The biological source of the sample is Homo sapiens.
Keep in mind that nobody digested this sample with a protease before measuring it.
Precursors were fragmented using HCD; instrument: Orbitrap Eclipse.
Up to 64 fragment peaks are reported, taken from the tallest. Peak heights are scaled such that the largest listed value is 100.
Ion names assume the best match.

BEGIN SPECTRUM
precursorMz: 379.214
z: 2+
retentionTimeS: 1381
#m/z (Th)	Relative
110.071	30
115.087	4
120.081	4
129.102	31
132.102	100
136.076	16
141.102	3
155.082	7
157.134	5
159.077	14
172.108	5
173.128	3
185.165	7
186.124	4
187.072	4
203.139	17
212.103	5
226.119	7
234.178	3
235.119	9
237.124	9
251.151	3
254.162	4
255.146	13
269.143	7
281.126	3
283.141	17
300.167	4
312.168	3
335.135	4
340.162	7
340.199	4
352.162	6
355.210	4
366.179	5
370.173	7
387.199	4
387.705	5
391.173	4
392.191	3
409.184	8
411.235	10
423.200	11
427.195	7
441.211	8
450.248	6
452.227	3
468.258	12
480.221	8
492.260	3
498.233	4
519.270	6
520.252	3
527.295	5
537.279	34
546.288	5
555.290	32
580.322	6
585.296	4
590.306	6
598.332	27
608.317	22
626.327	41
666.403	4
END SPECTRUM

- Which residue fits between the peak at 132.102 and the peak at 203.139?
  That is a gap of 71.037, so it matches alanine (A) (residue mass 71.037).

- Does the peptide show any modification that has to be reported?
  The answer is no.

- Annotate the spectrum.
  y1 +L (132.102), y2 +A (203.139), b2 +KG (186.124), b4 +PG (340.199), b5 +A (411.235), b6 +G (468.258), b7 +S (555.290), b8 +A (626.327), b6-18 (450.248), b6-17^2 (226.119), b7-18 (537.279), b7-18^2 (269.143), b8-18 (608.317), a7 (527.295), a8 (598.332), internal GP (155.082), internal SA (159.077), internal GPG (212.103), internal GPGA (283.141), internal PGAGS (370.173), internal PGAGSA (441.211)

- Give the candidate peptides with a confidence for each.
  KGPGAGSAL
P(correct): 0.99
Close rivals: none

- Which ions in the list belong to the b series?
  b2, b4, b5, b6, b7 and b8.

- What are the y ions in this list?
  y1 and y2.